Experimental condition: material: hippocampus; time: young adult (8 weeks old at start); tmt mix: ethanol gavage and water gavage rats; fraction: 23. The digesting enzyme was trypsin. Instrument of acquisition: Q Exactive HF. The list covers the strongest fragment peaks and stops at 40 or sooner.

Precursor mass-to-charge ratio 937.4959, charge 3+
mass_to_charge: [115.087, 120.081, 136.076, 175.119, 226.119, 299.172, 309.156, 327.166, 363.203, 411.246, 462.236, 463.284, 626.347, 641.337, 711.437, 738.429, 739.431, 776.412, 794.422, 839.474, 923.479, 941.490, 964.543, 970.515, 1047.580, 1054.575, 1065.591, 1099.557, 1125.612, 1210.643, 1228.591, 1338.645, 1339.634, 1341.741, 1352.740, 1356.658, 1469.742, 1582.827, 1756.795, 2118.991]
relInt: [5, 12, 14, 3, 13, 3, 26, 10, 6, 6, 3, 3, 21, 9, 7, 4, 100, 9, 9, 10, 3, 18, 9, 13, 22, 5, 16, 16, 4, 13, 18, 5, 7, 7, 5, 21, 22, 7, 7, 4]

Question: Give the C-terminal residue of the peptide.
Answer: R, arginine.

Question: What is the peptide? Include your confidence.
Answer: {"[TMTpro]-GTYLPQTYIIQEEMVVTEHVR": "99%"}

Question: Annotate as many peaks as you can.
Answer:
136.076: immonium Y
175.119: y1
226.119: internal-PQ
309.156: internal-PQT-H2O
327.166: internal-PQT
411.246: y3
463.284: b2
626.347: b3
641.337: y5
711.437: a4
739.431: b4
839.474: y7
964.543: b6
970.515: y8
1047.580: b7-H2O
1065.591: b7
1099.557: y9
1210.643: b8-H2O
1228.591: y10
1338.645: y11-H2O
1339.634: y11-NH3
1341.741: b9
1356.658: y11
1469.742: y12
1582.827: y13

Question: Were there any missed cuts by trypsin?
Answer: No.